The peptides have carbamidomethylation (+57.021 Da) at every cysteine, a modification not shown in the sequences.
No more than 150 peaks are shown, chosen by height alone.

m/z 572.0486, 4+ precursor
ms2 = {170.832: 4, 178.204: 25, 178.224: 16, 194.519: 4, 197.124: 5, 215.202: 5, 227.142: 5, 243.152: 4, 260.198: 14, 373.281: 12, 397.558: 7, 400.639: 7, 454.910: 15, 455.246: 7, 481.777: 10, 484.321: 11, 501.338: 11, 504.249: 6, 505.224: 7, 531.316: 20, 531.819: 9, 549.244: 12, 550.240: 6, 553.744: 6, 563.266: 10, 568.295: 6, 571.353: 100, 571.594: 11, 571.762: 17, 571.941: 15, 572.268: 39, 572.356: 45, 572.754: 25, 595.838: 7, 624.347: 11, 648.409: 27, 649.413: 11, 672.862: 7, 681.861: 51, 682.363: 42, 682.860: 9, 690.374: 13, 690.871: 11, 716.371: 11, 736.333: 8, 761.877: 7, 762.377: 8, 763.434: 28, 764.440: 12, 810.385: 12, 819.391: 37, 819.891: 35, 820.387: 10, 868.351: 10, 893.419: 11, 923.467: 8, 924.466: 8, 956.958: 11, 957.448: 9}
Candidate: VRQLKEHAVEGDCDFQLLK (firm, 99%)
PTMs: only the fixed ones
Monoisotopic mass: 2284.1634 Da
Precursor error: +0.8 ppm
Matched intensity: 50%
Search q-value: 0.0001
Order taken from the database: V1-A8, L18-K19
Labelled peaks: y2 260.198 | y3 373.281 | b10(3+) 397.558 | b12(3+) 454.910 | b12(3+) iso1 455.246 | b8(2+) 481.777 | y4 501.338 | int(DFQL) 504.249 | b9(2+) 531.316 | b9(2+) iso1 531.819 | b10(2+) 595.838 | b11(2+) 624.347 | y5 648.409 | y5 iso1 649.413 | b12-H2O(2+) 672.862 | b12(2+) 681.861 | b12(2+) iso1 682.363 | b12(2+) iso2 682.860 | b13(2+) 761.877 | b13(2+) iso1 762.377 | y6 763.434 | y6 iso1 764.440 | b14-H2O(2+) 810.385 | b14(2+) 819.391 | b14(2+) iso1 819.891 | b14(2+) iso2 820.387 | y7 923.467 | y7 iso1 924.466 | b16(2+) 956.958

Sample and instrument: The material is from Macaca mulatta. Recorded for this sample: material: depleted plasma; health: cortical injury of primary motor cortex; time: 14 days after injury (before second infusion). Digestion protease: trypsin. The fragmentation method was HCD, and the measurements were made on Orbitrap Fusion Lumos.